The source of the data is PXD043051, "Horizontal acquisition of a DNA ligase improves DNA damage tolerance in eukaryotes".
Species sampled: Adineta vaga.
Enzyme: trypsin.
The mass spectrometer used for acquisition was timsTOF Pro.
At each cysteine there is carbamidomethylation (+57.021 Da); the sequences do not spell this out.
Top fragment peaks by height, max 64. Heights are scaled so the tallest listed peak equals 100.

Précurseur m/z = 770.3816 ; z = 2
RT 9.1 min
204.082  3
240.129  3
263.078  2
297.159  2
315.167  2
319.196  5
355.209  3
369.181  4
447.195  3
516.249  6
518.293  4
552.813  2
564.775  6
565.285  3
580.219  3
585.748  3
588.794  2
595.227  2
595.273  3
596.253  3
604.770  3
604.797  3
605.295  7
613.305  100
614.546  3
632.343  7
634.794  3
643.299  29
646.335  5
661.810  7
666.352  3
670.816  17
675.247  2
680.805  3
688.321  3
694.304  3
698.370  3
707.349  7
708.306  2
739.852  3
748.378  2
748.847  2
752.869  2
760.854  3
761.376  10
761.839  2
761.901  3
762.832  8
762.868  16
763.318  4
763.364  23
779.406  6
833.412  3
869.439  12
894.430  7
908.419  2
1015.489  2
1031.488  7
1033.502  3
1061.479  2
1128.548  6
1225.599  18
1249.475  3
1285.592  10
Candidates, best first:
- AKDPPHDFNAQTAK, probability 99%
Modified residues: none | Precursor mass error: +0.6 ppm | Matched intensity: 53% | Bond coverage: 10 of 13 | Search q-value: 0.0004 | Observed mass: 1538.749 Da | Residues whose order the peaks leave open: A1-K2, A10-Q11, A13-K14
Peak assignments: {"297.159": "b_3-H2O", "315.167": "b_3", "319.196": "y_3", "447.195": "int DPPH", "516.249": "y_9^2", "518.293": "y_5", "564.775": "y_10^2", "604.797": "y_11-NH3^2", "613.305": "y_11^2", "632.343": "y_6", "646.335": "b_6", "661.810": "b_12^2", "670.816": "y_12^2", "688.321": "b_13-H2O^2", "708.306": "int PPHDFN", "761.376": "p-H2O^2", "779.406": "y_7", "894.430": "y_8", "908.419": "b_8", "1031.488": "y_9", "1128.548": "y_10", "1225.599": "y_11"}